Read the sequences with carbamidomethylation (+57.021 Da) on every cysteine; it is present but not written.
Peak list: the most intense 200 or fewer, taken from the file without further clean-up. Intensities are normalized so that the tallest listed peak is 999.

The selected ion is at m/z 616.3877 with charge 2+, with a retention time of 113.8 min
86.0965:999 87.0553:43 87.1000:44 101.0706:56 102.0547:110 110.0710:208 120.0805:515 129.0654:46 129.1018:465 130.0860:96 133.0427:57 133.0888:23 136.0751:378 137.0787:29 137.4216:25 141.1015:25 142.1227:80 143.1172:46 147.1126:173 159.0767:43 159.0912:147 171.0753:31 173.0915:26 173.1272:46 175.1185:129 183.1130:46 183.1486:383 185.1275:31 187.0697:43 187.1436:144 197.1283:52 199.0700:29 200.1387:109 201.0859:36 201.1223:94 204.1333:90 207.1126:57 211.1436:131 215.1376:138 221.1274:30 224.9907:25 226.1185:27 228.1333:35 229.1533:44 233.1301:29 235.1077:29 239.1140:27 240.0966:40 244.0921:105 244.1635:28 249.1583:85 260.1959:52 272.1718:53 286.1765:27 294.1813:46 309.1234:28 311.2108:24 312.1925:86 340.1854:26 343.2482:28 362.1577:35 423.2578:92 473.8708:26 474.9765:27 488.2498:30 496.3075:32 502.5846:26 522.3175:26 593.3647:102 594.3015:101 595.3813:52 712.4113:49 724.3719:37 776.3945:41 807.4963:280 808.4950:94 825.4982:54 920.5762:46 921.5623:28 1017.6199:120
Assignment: ITPLTLAVYLK
Assignment confidence: 0.99
Modifications: none
Elemental formula: C60H102N12O15
Precursor error: +1.7 ppm
Intensity explained: 48%
Cleavages seen: 7 of 10
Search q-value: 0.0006
From protein: IPO9 (MEDL_45274, A0A8S3TUW0)
Location: 594-604
Taxon: Mytilus edulis
Neutral mass: 1230.761 Da
Residues whose order the peaks leave open: I1-T2, T5-L6, A7-V8
Peaks accounted for: 86.10 imm(L/I), 129.10 y1-18, 136.08 imm(Y), 807.50 y7, 147.11 y1, 187.14 a2, 215.14 b2, 1017.62 y9, 593.36 y5, 130.09 y1-17, 808.50 y7+i, 423.26 y3, 312.19 b3, 197.13 b2-18, 260.20 y2, 595.38 internal PLTLAV, 920.58 y8, 294.18 b3-18, 87.10 imm(L/I)+i, 496.31 internal PLTLA, 137.08 imm(Y)+i, 286.18 internal TLA

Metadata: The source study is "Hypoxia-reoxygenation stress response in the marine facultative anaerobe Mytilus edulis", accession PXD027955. Taxonomy: Mytilus edulis. The sample was digested using trypsin. Spectrometer: Q Exactive.